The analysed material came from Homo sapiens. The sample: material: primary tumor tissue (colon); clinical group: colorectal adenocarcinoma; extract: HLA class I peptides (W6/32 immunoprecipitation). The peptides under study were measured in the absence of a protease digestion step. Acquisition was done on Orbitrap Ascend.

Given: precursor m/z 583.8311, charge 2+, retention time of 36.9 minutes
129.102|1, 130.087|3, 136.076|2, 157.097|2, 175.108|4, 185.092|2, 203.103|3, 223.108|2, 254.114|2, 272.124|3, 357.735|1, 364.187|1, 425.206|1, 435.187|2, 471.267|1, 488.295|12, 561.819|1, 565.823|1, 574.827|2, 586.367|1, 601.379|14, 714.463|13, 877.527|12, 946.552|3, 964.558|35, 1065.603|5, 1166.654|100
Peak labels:
m/z 488.295: y4
m/z 601.379: y5
m/z 714.463: y6
m/z 357.735: y6^2+
m/z 877.527: y7
m/z 964.558: y8
m/z 1065.603: y9
m/z 203.103: b2
m/z 129.102: y1-H2O
m/z 130.087: y1-NH3
m/z 471.267: y4-NH3
m/z 946.552: y8-H2O
m/z 185.092: b2-H2O
m/z 272.124: b3-H2O
m/z 435.187: b4-H2O
m/z 175.108: a2
m/z 574.827: precursor-H2O^2+
m/z 1166.654: precursor
m/z 364.187: int(SYL)
m/z 136.076: Imm-Y
Best match: TTSYLIGRQK
Estimated probability: 99%
Modifications: none | Elemental formula: C51H87N15O16 | Calculated mass: 1165.6455 Da | Intensity explained: 95% | Cleavages seen: 6 of 9 | Species: Homo sapiens | Neutral mass: 1165.648 Da